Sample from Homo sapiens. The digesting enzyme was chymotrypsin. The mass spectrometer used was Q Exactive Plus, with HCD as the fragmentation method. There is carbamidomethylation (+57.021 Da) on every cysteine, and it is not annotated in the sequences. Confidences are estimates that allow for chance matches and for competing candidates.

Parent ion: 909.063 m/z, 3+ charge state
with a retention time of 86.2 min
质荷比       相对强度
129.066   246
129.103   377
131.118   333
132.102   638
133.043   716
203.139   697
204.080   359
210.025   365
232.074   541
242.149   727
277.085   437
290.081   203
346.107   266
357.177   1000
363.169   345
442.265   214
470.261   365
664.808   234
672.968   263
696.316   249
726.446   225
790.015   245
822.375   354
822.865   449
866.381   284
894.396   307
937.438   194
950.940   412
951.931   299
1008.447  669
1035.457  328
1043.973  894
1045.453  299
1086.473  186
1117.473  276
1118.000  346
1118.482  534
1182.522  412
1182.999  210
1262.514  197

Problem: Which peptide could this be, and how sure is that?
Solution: LQDIKKPDCDDWESGLN(+0.98)AM(+15.99)ECAL
Match probability: 98%
Competing matches: none found

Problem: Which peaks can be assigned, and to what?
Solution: {"132.102": "y1", "133.043": "immonium C(cam)", "203.139": "y2", "204.080": "internal-CA-CO", "232.074": "internal-CA", "242.149": "b2", "277.085": "internal-M(+15.99)E", "290.081": "internal-EC", "357.177": "b3", "363.169": "y3", "442.265": "a4", "470.261": "b4", "664.808": "b11^2+", "726.446": "b6", "822.375": "b13^2+", "894.396": "b15^2+", "950.940": "b16^2+", "1008.447": "b17^2+", "1035.457": "b18-NH3^2+", "1043.973": "b18^2+"}

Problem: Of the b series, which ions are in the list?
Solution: b2, b3, b4, b6, b11, b13, b15, b16, b17 and b18.